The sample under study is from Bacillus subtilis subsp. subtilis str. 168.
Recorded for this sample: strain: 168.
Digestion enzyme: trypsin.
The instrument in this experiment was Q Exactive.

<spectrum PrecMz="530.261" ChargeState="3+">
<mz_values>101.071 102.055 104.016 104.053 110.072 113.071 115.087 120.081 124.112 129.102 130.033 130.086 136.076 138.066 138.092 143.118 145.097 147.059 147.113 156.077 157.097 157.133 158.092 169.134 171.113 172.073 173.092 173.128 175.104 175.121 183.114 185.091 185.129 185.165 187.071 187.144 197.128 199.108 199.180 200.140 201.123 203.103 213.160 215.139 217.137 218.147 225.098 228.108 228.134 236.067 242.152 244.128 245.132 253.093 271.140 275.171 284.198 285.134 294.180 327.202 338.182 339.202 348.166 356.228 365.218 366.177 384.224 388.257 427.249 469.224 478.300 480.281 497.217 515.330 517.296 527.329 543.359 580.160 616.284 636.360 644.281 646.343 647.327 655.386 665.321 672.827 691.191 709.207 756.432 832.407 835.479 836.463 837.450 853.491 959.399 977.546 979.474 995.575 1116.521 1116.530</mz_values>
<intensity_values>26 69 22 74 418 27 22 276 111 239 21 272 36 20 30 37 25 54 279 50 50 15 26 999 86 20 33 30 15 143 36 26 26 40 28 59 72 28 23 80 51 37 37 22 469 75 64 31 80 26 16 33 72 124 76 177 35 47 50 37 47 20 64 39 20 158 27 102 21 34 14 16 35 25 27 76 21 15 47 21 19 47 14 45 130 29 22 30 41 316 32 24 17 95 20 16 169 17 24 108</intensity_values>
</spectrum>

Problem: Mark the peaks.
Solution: y1 +K 147.113; y2 +A 218.147; y3 +G 275.171; y3^2 138.092; y4 +L 388.257; y5 +E 517.296; y6 +E 646.343; y8 +GE 832.407; y9 +F 979.474; y10 +H 1116.530; y11^2 +D 616.284; y12^2 +L 672.827; b2 +LM 245.132; y1-H2O 129.102; y1-NH3 130.086; y2-H2O 200.140; y2-NH3 201.123; a2 217.137; internal-LG-CO 143.118; internal-LG 171.113; internal-GE 187.071; internal-DH-CO 225.098; internal-LGA 242.152; internal-DH 253.093; internal-HF 285.134; internal-LDH 366.177; internal-MLDH 497.217; immonium E 102.055; immonium M 104.053; immonium H 110.072; immonium F 120.081

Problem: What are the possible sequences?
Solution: LMLDHFGEEELGAK
Conf.: 0.99

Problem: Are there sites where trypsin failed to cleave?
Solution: There are none.